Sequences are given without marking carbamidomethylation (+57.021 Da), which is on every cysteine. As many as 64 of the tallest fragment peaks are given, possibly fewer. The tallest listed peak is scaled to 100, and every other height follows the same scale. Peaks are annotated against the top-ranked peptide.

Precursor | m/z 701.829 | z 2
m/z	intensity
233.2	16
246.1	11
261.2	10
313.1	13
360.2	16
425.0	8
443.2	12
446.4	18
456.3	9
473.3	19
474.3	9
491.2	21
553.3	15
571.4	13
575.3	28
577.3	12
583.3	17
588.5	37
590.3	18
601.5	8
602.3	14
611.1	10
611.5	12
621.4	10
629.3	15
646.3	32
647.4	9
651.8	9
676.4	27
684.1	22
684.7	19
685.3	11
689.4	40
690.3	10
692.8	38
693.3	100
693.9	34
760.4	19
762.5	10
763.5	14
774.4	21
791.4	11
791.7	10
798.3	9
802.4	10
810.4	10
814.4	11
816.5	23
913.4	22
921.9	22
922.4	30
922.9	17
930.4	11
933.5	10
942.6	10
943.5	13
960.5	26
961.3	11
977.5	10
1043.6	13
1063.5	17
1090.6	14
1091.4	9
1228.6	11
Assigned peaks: p-H2O^2 (692.8), y6 (646.3), y5 (575.3), y8 (960.5), y7 (774.4), y4 (446.4), b5 (629.3), y8-NH3 (943.5), b4 (443.2), b11 (1228.6), y2 (246.1), b7-H2O (810.4), y6 13C (647.4)
Peptide matches:
1) EAELWQAEAEAR, probability 99%
PTMs: none; Elemental formula: C60H91N17O22; Theoretical neutral mass: 1401.6525 Da; Bonds covered: 7 of 11; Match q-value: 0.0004; Protein's organism: Prymnesium parvum; Precursor neutral mass: 1401.643 Da

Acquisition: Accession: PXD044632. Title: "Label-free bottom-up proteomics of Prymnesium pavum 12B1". This sample is of Prymnesium parvum origin. Sample details: strain: 12B1; material: lyophilized cell pellet; extract: tryptic peptides (urea/SDS lysate). Proteins were proteolysed with trypsin. Instrument = Orbitrap Fusion; fragmentation = CID. The fragment scans are low resolution (about ±0.5 m/z).